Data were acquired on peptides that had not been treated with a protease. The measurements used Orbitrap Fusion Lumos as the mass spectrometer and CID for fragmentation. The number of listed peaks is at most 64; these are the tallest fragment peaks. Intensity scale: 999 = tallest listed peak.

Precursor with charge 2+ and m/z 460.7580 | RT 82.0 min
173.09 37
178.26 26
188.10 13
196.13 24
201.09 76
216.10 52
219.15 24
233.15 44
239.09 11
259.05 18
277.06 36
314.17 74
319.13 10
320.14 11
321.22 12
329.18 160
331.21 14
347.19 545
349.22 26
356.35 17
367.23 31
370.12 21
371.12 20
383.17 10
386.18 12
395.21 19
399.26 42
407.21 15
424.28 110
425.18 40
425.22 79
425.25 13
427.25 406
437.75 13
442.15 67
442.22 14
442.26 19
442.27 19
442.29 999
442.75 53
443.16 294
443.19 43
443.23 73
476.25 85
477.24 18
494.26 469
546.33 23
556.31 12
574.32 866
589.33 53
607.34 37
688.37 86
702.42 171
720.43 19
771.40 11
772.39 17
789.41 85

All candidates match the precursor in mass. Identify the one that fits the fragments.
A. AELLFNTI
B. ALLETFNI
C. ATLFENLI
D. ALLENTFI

Choose A, AELLFNTI.

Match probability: 0.99
Explained peaks: a2 173.09; internal-NT-CO 188.10; b2 201.09; internal-NT 216.10; y2 233.15; b3 314.17; y3-H2O 329.18; y3 347.19; a4 399.26; b4 427.25; y4-H2O 476.25; y4-NH3 477.24; y4 494.26; a5 546.33; b5-H2O 556.31; b5 574.32; y5-H2O 589.33; y5 607.34; b6 688.37; y6-H2O 702.42; y6 720.43; b7-H2O 771.40; b7-NH3 772.39; b7 789.41